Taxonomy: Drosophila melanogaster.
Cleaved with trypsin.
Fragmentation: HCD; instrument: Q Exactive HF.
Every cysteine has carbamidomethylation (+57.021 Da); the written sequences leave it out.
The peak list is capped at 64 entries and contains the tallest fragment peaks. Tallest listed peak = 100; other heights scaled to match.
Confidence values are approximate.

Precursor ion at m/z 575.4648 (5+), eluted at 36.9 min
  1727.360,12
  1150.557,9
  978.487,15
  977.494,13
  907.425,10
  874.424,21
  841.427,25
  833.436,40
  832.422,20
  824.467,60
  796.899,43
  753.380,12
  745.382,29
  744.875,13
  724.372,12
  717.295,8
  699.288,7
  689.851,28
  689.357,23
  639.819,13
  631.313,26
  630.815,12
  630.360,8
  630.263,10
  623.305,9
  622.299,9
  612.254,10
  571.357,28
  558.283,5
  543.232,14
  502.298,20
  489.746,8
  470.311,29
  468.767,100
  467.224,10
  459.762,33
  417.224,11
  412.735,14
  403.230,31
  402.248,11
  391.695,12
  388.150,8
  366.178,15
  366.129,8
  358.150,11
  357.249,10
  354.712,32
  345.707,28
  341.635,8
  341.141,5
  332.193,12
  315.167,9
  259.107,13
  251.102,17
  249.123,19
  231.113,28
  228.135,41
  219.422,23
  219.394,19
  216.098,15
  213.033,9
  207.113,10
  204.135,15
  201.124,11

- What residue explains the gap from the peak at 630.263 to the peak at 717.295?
  For a gap of 87.032, the match is serine (S), with residue mass 87.032.

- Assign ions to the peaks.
  402.248 -> y3 | 841.427 -> y7 | 978.487 -> y8 | 489.746 -> y8(2+) | 639.819 -> y11(2+) | 689.357 -> y12(2+) | 753.380 -> y13(2+) | 796.899 -> y14(2+) | 832.422 -> y15(2+) | 358.150 -> b3 | 543.232 -> b5 | 630.263 -> b6 | 717.295 -> b7 | 630.815 -> y11-18(2+) | 631.313 -> y11-17(2+) | 744.875 -> y13-17(2+) | 612.254 -> b6-18 | 699.288 -> b7-18 | 315.167 -> int SQV | 366.129 -> int SDY

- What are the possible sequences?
  GHYGQSSQSDYASQVQTAHSQSHVQR
Confidence: 99%
Close rivals: nothing close